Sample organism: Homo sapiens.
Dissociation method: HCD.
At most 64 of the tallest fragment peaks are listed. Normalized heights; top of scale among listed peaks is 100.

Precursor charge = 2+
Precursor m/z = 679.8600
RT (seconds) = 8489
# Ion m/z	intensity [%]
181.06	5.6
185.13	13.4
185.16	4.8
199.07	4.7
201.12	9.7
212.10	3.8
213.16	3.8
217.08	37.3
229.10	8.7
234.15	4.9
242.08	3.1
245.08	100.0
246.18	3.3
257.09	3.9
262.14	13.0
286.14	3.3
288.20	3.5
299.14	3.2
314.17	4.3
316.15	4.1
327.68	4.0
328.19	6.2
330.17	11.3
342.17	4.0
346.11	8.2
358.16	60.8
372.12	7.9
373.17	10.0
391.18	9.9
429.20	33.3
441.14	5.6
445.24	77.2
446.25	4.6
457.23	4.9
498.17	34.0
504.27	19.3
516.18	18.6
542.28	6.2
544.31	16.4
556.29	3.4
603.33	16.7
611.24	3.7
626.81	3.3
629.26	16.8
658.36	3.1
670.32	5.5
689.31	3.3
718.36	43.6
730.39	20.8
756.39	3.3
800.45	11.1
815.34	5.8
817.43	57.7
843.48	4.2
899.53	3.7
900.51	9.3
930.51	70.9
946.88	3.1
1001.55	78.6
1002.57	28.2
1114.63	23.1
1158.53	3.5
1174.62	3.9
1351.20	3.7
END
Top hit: DELALVDVIEDK
Match probability: 0.50
Other contenders: DELALVDVLEDK (confidence 0.50)
Observed mass: 1357.705 Da
Fragment matches (first sequence): 262.14 (y2), 391.18 (y3), 504.27 (y4), 603.33 (y5), 718.36 (y6), 817.43 (y7), 930.51 (y8), 1001.55 (y9), 1114.63 (y10), 245.08 (b2), 358.16 (b3), 429.20 (b4), 542.28 (b5), 756.39 (b7), 373.17 (y3-H2O), 217.08 (a2), 330.17 (a3), 185.13 (int. LA), 185.16 (int. LV-CO), 213.16 (int. LV), 314.17 (int. ELA), 328.19 (int. LVD), 457.23 (int. DVIE)